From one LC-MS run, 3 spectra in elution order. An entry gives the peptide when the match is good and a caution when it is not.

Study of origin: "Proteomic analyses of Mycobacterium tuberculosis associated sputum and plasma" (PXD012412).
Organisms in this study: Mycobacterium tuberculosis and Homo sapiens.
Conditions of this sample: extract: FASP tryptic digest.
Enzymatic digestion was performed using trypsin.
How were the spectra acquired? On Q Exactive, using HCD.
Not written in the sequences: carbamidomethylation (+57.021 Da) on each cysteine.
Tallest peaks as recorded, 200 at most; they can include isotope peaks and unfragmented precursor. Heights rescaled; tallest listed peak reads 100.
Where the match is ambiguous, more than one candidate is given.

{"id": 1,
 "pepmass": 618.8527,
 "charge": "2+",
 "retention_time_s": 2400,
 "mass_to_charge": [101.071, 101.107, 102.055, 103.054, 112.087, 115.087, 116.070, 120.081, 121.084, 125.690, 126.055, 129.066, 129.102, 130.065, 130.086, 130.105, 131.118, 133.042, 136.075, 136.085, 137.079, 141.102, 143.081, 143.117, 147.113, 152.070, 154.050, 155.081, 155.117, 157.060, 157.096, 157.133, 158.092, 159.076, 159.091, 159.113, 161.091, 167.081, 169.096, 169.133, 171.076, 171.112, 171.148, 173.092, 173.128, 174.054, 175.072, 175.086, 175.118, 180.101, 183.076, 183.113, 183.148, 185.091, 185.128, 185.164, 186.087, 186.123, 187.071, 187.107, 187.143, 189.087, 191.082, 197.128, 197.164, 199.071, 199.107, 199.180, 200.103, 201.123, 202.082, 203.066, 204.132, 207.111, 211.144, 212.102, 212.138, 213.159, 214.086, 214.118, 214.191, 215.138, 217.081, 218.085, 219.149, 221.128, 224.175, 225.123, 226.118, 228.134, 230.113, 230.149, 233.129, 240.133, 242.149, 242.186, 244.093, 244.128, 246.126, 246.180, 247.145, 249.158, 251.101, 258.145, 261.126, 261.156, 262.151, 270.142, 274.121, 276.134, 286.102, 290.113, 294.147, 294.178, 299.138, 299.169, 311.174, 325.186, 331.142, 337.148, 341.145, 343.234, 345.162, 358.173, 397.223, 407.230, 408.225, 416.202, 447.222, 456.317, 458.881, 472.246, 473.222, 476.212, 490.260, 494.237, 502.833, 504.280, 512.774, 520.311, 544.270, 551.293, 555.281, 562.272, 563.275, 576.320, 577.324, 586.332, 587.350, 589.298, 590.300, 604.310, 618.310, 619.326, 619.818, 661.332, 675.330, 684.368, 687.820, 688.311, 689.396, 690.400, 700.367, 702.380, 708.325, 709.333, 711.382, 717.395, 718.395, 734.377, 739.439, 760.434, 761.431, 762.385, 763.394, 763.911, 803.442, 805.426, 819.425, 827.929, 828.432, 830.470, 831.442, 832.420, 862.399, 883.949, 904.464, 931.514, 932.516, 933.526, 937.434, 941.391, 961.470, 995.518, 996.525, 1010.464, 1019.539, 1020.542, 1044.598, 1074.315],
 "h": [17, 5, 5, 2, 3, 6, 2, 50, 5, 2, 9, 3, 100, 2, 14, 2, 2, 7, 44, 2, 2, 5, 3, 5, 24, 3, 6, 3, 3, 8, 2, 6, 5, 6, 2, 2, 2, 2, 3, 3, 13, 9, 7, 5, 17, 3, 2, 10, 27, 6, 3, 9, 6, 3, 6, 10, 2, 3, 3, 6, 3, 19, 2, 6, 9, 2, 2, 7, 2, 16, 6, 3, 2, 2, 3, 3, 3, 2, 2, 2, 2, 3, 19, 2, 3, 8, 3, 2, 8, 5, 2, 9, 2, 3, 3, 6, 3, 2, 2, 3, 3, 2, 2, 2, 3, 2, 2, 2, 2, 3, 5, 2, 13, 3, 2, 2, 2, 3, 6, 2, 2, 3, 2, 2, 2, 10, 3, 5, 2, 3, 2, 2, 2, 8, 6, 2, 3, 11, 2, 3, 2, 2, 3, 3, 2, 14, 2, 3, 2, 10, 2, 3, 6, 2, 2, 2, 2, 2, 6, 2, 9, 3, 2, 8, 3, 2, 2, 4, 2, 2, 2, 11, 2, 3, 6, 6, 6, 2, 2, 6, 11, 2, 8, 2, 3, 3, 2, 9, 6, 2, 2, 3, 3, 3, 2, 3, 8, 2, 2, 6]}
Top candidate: KLSSW[+15.9949]VLLM[+15.9949]K
Confidence in the match: 0.35
Other possibilities: none in contention
Fragment ions: y(1)-H2O at 129.102 | y(1) at 147.113 | y(1)-NH3 at 130.086 | y(2) at 294.147 | y(3) at 407.230 | a(6) at 689.396 | y(2)-CH4SO at 230.149 | b(2) at 242.186 | a(1) at 101.107 | b(6) at 717.395 | b(2)-H2O at 224.175 | y(8) at 995.518 | y(3)-CH4SO at 343.234 | a(6) 13C at 690.400 | y(4) at 520.311 | y(4)-CH4SO at 456.317 | y(8) 13C at 996.525 | y(9)-CH4SO at 1044.598 | y(1)-H2O 13C at 130.105 | b(7) at 830.470 | a(2) at 214.191 | b(6)-NH3 at 700.367 | b(6) 13C at 718.395 | imm(W) at 159.091

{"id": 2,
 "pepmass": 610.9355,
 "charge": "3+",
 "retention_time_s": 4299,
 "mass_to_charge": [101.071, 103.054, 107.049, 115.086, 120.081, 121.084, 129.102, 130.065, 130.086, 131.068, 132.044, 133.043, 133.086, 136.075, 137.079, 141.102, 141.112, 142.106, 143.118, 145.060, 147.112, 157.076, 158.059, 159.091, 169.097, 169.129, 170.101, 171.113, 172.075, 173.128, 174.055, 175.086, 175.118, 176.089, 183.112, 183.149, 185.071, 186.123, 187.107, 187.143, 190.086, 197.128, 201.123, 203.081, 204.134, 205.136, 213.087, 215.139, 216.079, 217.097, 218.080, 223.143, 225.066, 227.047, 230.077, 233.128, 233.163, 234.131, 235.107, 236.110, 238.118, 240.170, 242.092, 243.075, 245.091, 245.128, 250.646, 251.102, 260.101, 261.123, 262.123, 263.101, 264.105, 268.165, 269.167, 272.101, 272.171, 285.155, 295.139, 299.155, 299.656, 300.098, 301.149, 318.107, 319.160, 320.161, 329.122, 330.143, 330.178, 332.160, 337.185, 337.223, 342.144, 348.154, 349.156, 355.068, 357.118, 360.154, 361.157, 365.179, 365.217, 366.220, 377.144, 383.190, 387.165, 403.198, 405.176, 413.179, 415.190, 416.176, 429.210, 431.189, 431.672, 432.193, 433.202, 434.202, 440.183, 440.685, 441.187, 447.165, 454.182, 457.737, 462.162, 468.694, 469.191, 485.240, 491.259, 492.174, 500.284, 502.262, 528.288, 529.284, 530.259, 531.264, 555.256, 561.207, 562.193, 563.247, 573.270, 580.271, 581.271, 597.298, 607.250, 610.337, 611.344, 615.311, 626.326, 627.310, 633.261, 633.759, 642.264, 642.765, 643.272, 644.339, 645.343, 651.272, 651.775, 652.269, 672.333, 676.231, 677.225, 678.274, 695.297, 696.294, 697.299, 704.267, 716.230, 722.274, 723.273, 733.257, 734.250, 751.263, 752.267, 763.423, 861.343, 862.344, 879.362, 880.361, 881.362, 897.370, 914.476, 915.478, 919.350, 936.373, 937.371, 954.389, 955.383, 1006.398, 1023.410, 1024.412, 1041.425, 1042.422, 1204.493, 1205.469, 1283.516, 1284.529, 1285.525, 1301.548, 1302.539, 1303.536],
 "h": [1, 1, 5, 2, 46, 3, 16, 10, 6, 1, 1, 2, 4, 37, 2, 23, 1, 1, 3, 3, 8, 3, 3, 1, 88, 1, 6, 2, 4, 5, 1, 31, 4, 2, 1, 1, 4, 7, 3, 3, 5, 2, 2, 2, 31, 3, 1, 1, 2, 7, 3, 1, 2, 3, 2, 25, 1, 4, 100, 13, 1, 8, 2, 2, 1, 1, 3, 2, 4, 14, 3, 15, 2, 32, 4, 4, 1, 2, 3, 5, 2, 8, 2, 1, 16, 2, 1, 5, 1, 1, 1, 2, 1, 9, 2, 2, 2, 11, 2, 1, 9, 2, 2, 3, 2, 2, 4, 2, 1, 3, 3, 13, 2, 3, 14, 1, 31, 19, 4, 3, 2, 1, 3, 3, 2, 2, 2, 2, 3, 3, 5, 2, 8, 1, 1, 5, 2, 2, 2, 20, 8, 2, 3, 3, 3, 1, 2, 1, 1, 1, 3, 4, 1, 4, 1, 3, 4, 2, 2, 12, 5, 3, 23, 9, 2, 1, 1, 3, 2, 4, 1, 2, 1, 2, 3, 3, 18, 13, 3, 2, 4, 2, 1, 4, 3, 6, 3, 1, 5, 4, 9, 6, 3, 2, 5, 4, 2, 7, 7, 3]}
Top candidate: DFPAVPYSGW[+15.9949]DFNDGK
Confidence in the match: 0.75
Other possibilities: none in contention
Fragment ions: a(2) at 235.107 | internal PA at 169.097 | imm(F) at 120.081 | imm(Y) at 136.075 | internal PAV at 268.165 | y(2) at 204.134 | y(7)-H2O++ at 440.183 | internal PY-CO at 233.128 | internal PA-CO at 141.102 | y(6) at 695.297 | y(5) at 580.271 | y(7)-H2O++ 13C at 440.685 | y(7)-H2O at 879.362 | y(1)-H2O at 129.102 | y(3) at 319.160 | b(2) at 263.101 | internal PY at 261.123 | y(4) at 433.202 | a(2) 13C at 236.110 | y(7)-H2O 13C at 880.361 | b(4) at 431.189 | b(3) at 360.154 | internal PAVP at 365.217 | y(6)++ at 348.154 | y(9) at 1041.425 | y(5) 13C at 581.271 | y(1) at 147.112 | b(5) at 530.259 | y(2)-H2O at 186.123 | y(11) at 1301.548 | internal PA 13C at 170.101 | y(8) at 954.389 | y(9) 13C at 1042.422 | y(1)-NH3 at 130.086 | y(9)-H2O at 1023.410 | y(11)-H2O at 1283.516 | internal PYSG at 405.176 | y(9)-H2O 13C at 1024.412 | y(11)-NH3++ at 642.765 | y(11)-H2O 13C at 1284.529 | y(8)-H2O at 936.373 | internal PY-CO 13C at 234.131 | internal PAV 13C at 269.167 | y(7)-H2O++ 13C2 at 441.187 | internal GW[+15.9949] at 260.101 | y(11)++ 13C at 651.775 | y(11)-H2O++ at 642.264 | imm(F) 13C at 121.084 | y(10) at 1204.493 | internal SG at 145.060 | y(11)++ at 651.272 | internal PYSGW[+15.9949] at 607.250 | a(5) at 502.262 | y(6)-NH3 at 678.274 | internal PYSGW[+15.9949]D at 722.274 | y(8)-H2O 13C at 937.371 | y(7)-H2O 13C2 at 881.362 | b(4) 13C at 432.193 | y(8)-H2O++ at 468.694 | y(2)-NH3 at 187.107 | y(4)-NH3 at 416.176 | internal AV-CO at 143.118 | y(2) 13C at 205.136 | internal SGW[+15.9949]D at 462.162 | imm(Y) 13C at 137.079 | b(3) 13C at 361.157 | y(3) 13C at 320.161 | internal VP at 197.128 | internal YS at 251.102 | b(4)-H2O at 413.179 | b(2) 13C at 264.105 | a(4) at 403.198 | internal ND at 230.077 | internal DFN at 377.144 | y(5)-NH3 at 563.247 | y(3)-H2O at 301.149 | internal PYSGW[+15.9949]D 13C at 723.273 | internal DFND at 492.174 | y(7) at 897.370 | internal PAVP 13C at 366.220 | y(11)-H2O 13C2 at 1285.525 | internal AV at 171.113 | b(6) at 627.310 | b(3)-H2O at 342.144 | internal PAVPYS at 615.311 | imm(W) at 159.091 | internal PA-CO 13C at 142.106 | internal FP at 245.128 | y(4)-H2O at 415.190 | b(5) 13C at 531.264 | b(2)-H2O at 245.091 | a(3) at 332.160 | internal W[+15.9949]D at 318.107 | y(4) 13C at 434.202 | y(11)-NH3++ 13C at 643.272

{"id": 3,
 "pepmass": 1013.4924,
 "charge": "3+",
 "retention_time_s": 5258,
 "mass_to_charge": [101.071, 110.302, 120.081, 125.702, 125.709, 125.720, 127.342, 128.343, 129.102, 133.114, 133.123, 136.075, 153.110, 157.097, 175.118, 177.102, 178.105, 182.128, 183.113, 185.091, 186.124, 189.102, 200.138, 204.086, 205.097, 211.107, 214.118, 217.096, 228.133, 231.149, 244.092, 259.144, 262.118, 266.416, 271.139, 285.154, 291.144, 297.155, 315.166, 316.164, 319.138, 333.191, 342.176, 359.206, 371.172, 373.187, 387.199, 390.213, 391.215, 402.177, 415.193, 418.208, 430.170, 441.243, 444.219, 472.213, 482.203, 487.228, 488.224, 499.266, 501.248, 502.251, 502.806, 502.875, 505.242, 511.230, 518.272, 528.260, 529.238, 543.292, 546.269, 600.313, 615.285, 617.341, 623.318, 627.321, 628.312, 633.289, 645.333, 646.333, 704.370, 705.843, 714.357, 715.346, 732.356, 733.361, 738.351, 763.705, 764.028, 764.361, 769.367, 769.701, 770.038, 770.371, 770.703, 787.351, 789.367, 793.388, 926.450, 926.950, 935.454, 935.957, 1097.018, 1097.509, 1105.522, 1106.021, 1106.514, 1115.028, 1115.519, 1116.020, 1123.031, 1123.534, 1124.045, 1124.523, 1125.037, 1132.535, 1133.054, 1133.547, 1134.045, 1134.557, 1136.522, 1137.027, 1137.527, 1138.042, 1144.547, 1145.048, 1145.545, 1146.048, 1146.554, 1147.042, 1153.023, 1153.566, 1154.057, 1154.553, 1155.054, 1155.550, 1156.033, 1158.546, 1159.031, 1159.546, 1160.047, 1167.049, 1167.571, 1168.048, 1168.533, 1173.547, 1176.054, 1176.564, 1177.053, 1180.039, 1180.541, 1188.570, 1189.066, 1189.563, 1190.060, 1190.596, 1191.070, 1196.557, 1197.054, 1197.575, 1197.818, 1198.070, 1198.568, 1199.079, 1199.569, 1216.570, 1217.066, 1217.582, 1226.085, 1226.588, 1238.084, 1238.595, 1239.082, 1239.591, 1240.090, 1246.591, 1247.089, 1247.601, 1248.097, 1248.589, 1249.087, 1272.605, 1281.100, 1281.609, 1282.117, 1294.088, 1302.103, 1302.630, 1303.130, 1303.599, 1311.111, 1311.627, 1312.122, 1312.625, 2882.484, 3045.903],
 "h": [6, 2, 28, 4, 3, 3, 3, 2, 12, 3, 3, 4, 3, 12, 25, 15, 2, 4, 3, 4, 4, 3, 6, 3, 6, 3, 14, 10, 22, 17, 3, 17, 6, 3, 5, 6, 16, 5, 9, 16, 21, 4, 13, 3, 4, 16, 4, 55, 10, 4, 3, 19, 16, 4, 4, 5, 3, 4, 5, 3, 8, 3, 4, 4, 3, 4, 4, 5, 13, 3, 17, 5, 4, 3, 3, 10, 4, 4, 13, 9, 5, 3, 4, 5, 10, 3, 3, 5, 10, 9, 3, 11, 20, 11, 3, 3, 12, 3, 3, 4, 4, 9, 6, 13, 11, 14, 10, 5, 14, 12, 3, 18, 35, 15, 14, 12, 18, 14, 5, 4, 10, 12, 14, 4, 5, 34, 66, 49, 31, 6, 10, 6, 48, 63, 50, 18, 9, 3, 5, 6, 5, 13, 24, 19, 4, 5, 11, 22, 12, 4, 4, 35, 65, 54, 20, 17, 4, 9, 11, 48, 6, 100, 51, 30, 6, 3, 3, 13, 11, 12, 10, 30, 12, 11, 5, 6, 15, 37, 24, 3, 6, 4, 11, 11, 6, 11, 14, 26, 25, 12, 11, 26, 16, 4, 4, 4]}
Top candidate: GFGGVQVSPPNENVAIYNPFRPWWER + a sodium ion in place of a proton (+21.982 Da) (site open)
Confidence in the match: 0.40
Other possibilities: none in contention
Fragment ions: y(19)++ 13C at 1198.070 | y(18)-NH3++ at 1145.545 | y(19)-NH3++ at 1189.066 | y(18)++ 13C at 1154.553 | a(5) at 390.213 | y(19)-NH3++ 13C at 1189.563 | y(19)++ 13C2 at 1198.568 | y(18)++ 13C2 at 1155.054 | y(18)-NH3++ 13C at 1146.048 | y(18)++ at 1154.057 | y(19)++ at 1197.575 | y(20)++ 13C at 1247.601 | y(19)-H2O++ at 1188.570 | y(18)-H2O++ at 1145.048 | y(18)-NH3++ 13C2 at 1146.554 | y(19)++ 13C3 at 1199.079 | y(20)-NH3++ at 1238.595 | imm(F) at 120.081 | y(21)-NH3++ at 1302.630 | y(21)-NH3++ 13C at 1303.130 | y(1) at 175.118 | y(20)++ 13C2 at 1248.097 | b(4) at 319.138 | y(19)-NH3++ 13C2 at 1190.060 | b(5) at 418.208 | y(18)++ 13C3 at 1155.550 | b(6) at 546.269 | a(4) at 291.144 | y(20)++ at 1247.089 | a(2) at 177.102 | internal GGV at 214.118 | y(17)++ 13C at 1106.021 | y(21)-H2O++ at 1302.103 | internal GGVQ at 342.176 | b(6)-NH3 at 529.238 | b(7) at 645.333 | y(21)++ at 1311.111 | y(17)++ at 1105.522 | b(8) at 732.356 | y(17)++ 13C2 at 1106.514 | a(5) 13C at 391.215 | y(20)-H2O++ at 1238.084 | b(7)-H2O at 627.321 | y(14)++ 13C at 935.957 | b(7) 13C at 646.333 | internal QVS at 315.166 | b(2) at 205.097 | internal GVQ at 285.154 | imm(Q) at 101.071 | b(3) at 262.118 | y(17)-NH3++ at 1097.018 | a(8) at 704.370 | b(8)-NH3 at 715.346 | internal QVS-H2O at 297.155 | b(6)-H2O at 528.260 | y(14)-NH3++ at 926.950 | y(14)++ at 935.454 | b(8)-H2O at 714.357 | b(7)-NH3 at 628.312 | imm(Y) at 136.075 | a(6) at 518.272 | b(8) 13C at 733.361 | y(11)++ at 793.388 | y(20)++ 13C3 at 1248.589 | y(14)-H2O++ at 926.450 | a(7) at 617.341 | a(2) 13C at 178.105